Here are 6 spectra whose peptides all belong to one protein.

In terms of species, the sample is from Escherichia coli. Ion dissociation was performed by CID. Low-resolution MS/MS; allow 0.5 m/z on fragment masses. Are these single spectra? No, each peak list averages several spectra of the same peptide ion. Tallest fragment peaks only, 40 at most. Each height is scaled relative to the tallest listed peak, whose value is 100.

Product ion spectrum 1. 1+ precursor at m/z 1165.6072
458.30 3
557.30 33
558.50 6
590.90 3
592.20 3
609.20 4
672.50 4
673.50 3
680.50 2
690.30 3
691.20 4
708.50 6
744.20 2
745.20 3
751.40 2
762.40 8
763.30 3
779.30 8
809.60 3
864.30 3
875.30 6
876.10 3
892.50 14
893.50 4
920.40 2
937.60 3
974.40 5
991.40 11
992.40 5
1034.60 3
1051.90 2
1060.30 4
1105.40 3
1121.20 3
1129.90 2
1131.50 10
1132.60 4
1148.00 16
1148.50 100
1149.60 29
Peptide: NNQHDVAIVR
Reliability: secure, 99%
Peak identities:
- 557.30: y5
- 779.30: b7
- 892.50: b8
- 893.50: b8+i
- 991.40: b9
- 992.40: b9+i
- 1148.50: precursor-NH3

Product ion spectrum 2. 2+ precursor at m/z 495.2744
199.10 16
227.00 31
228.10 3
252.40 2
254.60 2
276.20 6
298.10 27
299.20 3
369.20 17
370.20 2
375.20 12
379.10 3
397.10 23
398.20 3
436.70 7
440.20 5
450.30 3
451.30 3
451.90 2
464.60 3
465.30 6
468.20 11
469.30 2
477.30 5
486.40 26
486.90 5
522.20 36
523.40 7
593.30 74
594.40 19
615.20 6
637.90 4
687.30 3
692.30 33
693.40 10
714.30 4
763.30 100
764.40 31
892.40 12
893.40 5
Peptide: PEAVAFVTR
Reliability: secure, 99%
Peak identities:
- 199.10: a2
- 227.00: b2
- 276.20: y2
- 298.10: b3
- 369.20: a4
- 375.20: y3
- 379.10: b4-H2O
- 397.10: b4
- 398.20: b4+i
- 440.20: a5
- 468.20: b5
- 469.30: b5+i
- 486.40: precursor-H2O(2+)
- 522.20: y4
- 593.30: y5
- 594.40: y5+i
- 615.20: b6
- 692.30: y6
- 693.40: y6+i
- 714.30: b7
- 763.30: y7
- 764.40: y7+i
- 892.40: y8
- 893.40: y8+i

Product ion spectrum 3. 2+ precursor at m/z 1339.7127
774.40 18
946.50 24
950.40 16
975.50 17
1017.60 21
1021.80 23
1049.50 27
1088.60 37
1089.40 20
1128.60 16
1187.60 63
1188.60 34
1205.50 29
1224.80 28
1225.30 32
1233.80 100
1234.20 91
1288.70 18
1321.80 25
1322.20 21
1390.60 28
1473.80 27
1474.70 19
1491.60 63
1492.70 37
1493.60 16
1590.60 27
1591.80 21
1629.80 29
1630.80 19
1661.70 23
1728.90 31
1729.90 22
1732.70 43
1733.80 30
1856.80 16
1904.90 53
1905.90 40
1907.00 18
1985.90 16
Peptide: VLPITIHGDAAVTGQGVVQETLNMSK
Reliability: secure, 99%
Peak identities:
- 774.40: b7
- 946.50: b9
- 950.40: y8
- 1017.60: b10
- 1049.50: y9
- 1088.60: b11
- 1089.40: b11+i
- 1128.60: y22(2+)
- 1187.60: b12
- 1188.60: b12+i
- 1205.50: y11
- 1233.80: y24(2+)
- 1288.70: b13
- 1390.60: y13
- 1473.80: b15
- 1474.70: b15+i
- 1491.60: y14
- 1492.70: y14+i
- 1590.60: y15
- 1629.80: b17
- 1630.80: b17+i
- 1661.70: y16
- 1728.90: b18
- 1729.90: b18+i
- 1732.70: y17
- 1733.80: y17+i
- 1856.80: b19
- 1904.90: y19
- 1905.90: y19+i
- 1985.90: b20

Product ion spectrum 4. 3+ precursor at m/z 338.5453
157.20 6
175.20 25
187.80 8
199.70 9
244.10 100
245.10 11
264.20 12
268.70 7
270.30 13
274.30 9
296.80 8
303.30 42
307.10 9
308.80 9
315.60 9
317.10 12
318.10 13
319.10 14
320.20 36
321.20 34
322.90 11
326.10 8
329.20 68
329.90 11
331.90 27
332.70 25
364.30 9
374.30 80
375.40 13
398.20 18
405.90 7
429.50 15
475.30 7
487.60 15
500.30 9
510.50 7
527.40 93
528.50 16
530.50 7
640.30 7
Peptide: RLQELAKR
Reliability: secure, 99%
Peak identities:
- 157.20: y1-H2O
- 175.20: y1
- 187.80: y3(2+)
- 199.70: b3(2+)
- 244.10: y4(2+)
- 264.20: b4(2+)
- 270.30: b2
- 303.30: y2
- 308.80: y5(2+)
- 374.30: y3
- 375.40: y3+i
- 398.20: b3
- 429.50: y7(2+)
- 527.40: b4
- 528.50: b4+i

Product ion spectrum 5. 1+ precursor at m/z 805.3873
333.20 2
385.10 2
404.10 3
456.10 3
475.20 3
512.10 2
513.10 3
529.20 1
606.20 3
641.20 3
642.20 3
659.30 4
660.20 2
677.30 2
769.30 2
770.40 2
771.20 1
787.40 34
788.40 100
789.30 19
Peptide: QAMAAGEK
Reliability: secure, 99%
Peak identities:
- 475.20: y5
- 641.20: b7-H2O
- 787.40: precursor-H2O
- 788.40: precursor-NH3

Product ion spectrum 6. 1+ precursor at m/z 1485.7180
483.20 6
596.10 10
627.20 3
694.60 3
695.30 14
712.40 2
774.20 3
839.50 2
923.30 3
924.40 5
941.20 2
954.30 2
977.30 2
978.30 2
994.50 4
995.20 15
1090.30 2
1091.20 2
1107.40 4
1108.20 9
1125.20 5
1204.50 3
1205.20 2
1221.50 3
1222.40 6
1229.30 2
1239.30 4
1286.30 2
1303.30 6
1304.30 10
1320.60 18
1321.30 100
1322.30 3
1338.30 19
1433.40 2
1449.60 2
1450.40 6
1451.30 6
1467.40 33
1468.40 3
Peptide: QQQDLVNDALNVE
Reliability: secure, 99%
Peak identities:
- 596.10: b5-NH3
- 774.20: y7
- 995.20: b9-NH3
- 1320.60: b12-H2O
- 1321.30: b12-NH3
- 1322.30: b12-NH3+i
- 1338.30: b12
- 1467.40: precursor-H2O

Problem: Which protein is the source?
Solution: 2-oxoglutarate dehydrogenase E1 component (sucA, P0AFG3).

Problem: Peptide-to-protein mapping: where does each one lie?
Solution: VLPITIHGDAAVTGQGVVQETLNMSK (349-374), PEAVAFVTR (427-435), RLQELAKR (553-560), QAMAAGEK (582-589), NNQHDVAIVR (835-844), QQQDLVNDALNVE (921-933).

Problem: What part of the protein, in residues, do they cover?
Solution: In residues: 74 of 933, or 8%.